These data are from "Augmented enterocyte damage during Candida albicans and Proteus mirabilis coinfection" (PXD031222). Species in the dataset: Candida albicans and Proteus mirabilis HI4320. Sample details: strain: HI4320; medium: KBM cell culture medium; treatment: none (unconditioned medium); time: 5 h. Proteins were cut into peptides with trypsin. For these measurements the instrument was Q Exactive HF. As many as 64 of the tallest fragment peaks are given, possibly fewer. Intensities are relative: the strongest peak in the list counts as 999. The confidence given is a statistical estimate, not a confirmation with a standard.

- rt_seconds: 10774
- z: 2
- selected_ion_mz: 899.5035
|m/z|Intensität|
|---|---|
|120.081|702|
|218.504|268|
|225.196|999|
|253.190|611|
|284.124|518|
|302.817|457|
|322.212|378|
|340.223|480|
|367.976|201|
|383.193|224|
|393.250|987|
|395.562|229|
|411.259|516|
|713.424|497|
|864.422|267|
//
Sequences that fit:
- [Delta:H(2)C(2)]-ILSAFIGDEIPADVLAK, 0.40
Identified fragments:
120.08  imm(F)
225.20  a2
253.19  b2
284.12  internal PAD
322.21  b3-H2O
340.22  b3
383.19  internal PADV
393.25  b4-H2O
411.26  b4
713.42  y7